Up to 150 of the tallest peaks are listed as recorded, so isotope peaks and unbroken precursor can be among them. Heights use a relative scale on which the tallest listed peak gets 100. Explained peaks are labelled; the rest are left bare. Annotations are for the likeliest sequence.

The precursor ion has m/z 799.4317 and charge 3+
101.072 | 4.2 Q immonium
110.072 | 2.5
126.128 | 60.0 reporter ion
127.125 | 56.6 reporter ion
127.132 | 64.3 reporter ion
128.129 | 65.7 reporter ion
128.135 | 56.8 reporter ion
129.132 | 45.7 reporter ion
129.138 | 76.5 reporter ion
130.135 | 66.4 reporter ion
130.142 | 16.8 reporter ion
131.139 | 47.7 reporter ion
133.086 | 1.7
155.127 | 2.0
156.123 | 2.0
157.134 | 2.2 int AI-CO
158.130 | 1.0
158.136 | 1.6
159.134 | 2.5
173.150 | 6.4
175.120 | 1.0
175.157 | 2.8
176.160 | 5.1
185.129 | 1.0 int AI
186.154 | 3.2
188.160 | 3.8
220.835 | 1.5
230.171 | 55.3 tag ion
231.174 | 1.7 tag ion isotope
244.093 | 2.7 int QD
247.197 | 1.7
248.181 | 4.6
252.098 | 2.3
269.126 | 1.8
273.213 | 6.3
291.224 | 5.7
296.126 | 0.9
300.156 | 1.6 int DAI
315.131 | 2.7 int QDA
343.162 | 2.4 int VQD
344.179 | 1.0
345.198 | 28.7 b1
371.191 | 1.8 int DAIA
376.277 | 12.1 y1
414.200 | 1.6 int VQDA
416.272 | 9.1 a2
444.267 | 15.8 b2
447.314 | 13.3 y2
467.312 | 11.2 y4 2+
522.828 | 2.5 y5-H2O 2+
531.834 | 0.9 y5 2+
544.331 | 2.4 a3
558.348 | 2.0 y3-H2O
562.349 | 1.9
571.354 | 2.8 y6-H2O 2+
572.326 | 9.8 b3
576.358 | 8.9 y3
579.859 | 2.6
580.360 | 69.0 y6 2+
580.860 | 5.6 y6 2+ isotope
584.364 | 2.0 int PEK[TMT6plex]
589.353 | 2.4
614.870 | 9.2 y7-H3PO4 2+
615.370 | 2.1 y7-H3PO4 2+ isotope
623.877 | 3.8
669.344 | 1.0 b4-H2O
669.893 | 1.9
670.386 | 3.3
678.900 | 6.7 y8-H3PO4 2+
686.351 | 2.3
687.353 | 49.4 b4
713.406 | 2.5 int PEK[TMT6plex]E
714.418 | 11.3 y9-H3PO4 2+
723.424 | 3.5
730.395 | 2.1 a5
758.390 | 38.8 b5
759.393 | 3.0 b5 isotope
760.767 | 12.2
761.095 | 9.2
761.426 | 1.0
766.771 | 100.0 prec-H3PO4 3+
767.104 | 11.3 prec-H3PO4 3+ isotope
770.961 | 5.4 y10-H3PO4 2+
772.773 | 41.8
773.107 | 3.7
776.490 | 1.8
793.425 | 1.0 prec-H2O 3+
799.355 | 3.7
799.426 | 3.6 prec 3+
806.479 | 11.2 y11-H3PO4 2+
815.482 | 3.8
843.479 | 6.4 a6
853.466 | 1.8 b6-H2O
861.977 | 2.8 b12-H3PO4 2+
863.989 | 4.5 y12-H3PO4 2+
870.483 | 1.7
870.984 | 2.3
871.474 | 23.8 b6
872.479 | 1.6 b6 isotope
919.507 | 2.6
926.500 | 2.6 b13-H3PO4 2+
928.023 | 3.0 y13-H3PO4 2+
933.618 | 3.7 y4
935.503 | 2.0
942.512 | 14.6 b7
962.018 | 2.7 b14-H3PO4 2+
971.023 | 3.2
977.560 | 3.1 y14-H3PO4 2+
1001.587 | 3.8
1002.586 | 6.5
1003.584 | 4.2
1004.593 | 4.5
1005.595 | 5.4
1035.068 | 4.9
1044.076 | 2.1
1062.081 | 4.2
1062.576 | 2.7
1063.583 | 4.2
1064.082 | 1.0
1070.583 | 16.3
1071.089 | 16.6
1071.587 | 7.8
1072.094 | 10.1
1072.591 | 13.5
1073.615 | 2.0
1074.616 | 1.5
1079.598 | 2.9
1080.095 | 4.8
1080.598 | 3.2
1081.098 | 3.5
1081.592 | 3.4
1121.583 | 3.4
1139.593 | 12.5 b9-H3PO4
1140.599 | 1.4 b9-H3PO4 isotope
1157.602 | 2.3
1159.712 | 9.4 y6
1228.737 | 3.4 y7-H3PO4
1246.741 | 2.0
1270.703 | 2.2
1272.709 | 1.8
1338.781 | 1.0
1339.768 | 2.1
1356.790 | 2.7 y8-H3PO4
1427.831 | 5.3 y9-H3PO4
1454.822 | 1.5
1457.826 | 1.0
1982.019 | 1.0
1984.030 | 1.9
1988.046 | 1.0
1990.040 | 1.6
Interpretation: [TMT6plex]-DVQDAIAQS[Phospho]PEK[TMT6plex]EAK[TMT6plex] - 0.99
Mods: a TMT 6/10/11-plex tag on the N-terminus, phosphorylation on S9, a TMT 6/10/11-plex tag on K12 and a TMT 6/10/11-plex tag on K15
Chemical formula: C92[13C]12H174N22[15N]3O36P
Calculated mass: 2395.2605 Da
Share of listed intensity explained: 79%
Protein's organism: Mus musculus
Observed mass: 2395.273 Da

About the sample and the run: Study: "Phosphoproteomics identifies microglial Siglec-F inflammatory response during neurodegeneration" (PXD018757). Species of origin: Mus musculus. Cleavage enzyme: trypsin. Fragmented using HCD.